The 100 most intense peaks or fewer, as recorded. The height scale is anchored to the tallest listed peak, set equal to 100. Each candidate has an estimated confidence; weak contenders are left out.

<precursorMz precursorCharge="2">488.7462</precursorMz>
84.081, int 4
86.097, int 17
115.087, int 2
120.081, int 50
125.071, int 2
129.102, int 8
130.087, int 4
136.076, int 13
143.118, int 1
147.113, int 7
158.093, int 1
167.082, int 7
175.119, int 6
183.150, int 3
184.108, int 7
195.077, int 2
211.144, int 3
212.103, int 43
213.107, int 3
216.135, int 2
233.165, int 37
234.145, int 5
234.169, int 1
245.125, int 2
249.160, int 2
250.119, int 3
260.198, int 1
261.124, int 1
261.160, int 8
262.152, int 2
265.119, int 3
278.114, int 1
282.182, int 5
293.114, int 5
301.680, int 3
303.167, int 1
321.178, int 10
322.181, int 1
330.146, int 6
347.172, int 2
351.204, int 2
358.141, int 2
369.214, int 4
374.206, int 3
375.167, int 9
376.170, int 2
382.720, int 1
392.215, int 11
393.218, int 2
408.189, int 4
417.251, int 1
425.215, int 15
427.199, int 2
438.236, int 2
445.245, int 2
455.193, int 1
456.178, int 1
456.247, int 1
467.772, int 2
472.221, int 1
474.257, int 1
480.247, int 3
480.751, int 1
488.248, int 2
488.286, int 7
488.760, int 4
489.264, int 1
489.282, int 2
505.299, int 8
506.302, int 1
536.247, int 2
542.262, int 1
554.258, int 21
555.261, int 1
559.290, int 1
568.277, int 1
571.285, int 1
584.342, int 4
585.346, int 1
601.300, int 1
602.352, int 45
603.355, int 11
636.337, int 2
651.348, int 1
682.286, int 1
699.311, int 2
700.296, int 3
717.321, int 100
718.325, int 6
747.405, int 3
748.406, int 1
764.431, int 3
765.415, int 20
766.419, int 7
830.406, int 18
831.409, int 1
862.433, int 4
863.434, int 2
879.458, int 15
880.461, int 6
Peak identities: none made
Possible identities: unidentified
Precursor neutral mass: 975.478 Da

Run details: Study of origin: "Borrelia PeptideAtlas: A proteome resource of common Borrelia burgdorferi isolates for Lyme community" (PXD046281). organism=Borreliella burgdorferi. Sample details: run type: fraction series; strain: B31-5A4; extract: total proteome, high pH reversed-phase fractionation; fraction: fraction 2.